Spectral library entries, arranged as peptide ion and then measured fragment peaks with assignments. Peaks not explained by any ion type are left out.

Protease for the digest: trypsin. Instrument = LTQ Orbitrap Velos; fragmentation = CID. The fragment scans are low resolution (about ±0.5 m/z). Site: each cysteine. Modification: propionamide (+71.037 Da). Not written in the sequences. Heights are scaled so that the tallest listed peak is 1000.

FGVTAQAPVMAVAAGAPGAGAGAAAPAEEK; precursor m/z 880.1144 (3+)
m/z 573.27 I 457 [y5]
m/z 574.32 I 67 [y5 iso1]
m/z 598.90 I 250 [y14^2]
m/z 604.28 I 30 [b6]
m/z 622.48 I 96 [b13^2]
m/z 644.33 I 304 [y6]
m/z 645.41 I 68 [y6 iso1]
m/z 658.03 I 130 [b14^2]
m/z 675.36 I 74 [b7]
m/z 686.30 I 175 [b15^2]
m/z 697.33 I 25 [y7-H2O]
m/z 715.36 I 100 [y7]
m/z 716.35 I 26 [y7 iso1]
m/z 721.75 I 152 [b16^2]
m/z 786.51 I 46 [y8]
m/z 799.09 I 48 [b18^2]
m/z 834.36 I 82 [b19^2]
m/z 843.42 I 195 [y9]
m/z 844.47 I 58 [y9 iso1]
m/z 898.62 I 51 [b21^2]
m/z 914.52 I 34 [y10]
m/z 927.11 I 142 [b22^2]
m/z 962.68 I 323 [b23^2]
m/z 971.48 I 119 [y11]
m/z 972.54 I 33 [y11 iso1]
m/z 998.19 I 795 [b24^2]
m/z 1033.76 I 1000 [b25^2]
m/z 1172.61 I 72 [b12]
m/z 1173.63 I 34 [b12 iso1]
m/z 1182.43 I 116 [b28^2]
m/z 1196.62 I 235 [y14]
m/z 1197.58 I 106 [y14 iso1]
m/z 1314.69 I 86 [b14]
m/z 1315.84 I 28 [b14 iso1]
m/z 1442.75 I 322 [b16]
m/z 1443.82 I 150 [b16 iso1]
Certainty: 0.99